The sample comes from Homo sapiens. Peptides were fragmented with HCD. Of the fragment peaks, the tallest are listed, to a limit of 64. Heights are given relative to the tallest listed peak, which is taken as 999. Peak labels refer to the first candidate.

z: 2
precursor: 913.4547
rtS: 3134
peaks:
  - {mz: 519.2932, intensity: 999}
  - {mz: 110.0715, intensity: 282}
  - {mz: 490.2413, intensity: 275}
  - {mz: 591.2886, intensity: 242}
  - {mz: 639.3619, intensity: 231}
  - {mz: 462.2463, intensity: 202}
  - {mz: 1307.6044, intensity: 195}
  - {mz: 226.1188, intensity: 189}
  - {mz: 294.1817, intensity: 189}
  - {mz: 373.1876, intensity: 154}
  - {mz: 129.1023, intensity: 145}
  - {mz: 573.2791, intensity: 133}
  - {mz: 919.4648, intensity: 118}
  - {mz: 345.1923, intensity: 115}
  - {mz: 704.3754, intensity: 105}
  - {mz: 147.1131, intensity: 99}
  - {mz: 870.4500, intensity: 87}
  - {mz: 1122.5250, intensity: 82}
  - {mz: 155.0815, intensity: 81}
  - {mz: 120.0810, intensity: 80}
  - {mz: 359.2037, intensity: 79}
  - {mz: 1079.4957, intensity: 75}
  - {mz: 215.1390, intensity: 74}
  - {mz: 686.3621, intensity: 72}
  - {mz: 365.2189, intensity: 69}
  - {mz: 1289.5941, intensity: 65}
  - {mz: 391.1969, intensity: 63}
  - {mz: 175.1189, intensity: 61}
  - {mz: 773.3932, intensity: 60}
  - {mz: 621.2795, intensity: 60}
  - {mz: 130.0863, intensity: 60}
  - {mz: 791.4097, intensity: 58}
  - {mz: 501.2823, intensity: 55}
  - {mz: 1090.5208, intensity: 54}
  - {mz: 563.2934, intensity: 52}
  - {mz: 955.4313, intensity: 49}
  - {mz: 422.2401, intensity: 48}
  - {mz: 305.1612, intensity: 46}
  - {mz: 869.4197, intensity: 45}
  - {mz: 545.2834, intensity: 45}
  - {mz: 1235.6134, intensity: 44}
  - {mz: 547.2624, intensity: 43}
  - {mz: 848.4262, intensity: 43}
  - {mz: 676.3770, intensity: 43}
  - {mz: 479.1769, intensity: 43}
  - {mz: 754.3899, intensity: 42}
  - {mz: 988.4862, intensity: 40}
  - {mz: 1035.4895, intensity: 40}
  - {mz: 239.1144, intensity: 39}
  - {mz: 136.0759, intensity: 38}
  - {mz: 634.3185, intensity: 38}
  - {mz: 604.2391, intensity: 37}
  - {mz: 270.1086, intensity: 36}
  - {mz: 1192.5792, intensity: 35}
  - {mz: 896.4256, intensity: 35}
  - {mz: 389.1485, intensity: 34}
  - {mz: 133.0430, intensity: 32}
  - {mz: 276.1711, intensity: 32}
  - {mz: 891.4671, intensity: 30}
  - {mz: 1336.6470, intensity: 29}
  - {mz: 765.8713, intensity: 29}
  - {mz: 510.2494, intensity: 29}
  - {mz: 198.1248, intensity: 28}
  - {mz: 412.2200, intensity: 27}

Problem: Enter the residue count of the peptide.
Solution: Number of residues: 18.

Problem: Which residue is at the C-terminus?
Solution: It is lysine (K).

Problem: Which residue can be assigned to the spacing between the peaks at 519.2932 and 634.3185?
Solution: The peaks are 115.0253 apart, matching aspartate (D) with residue mass 115.0269.

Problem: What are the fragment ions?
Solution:
110.0715,imm. H
120.0810,imm. F
129.1023,y1-H2O
130.0863,y1-NH3
133.0430,imm. C(cam)
147.1131,y1
155.0815,internal PG
215.1390,internal TL
226.1188,internal PGA
239.1144,internal HT
270.1086,internal DPG
276.1711,y2-H2O
294.1817,y2
365.2189,y3
373.1876,internal PGAF
389.1485,internal C[+57.0215]LD
422.2401,y4
462.2463,a5
490.2413,b5
519.2932,y5
563.2934,a6
573.2791,b6-H2O
591.2886,b6
634.3185,y6
676.3770,a7
686.3621,b7-H2O
704.3754,b7
773.3932,b8-H2O
791.4097,b8
848.4262,b9
891.4671,a10
919.4648,b10
1035.4895,y10
1079.4957,b11
1122.5250,y11
1192.5792,b12
1235.6134,y12
1289.5941,b13-H2O
1307.6044,b13
1336.6470,y13

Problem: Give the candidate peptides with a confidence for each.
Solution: [-17.0265]-QIGAHTLSGAC[+57.0215]LDPGAFK - very high

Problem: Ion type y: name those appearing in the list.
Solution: y1, y2, y3, y4, y5, y6, y10, y11, y12 and y13.

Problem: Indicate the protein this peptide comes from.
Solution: Electron transfer flavoprotein-ubiquinone oxidoreductase, mitochondrial (ETFDH, Q16134), residues 108 to 125.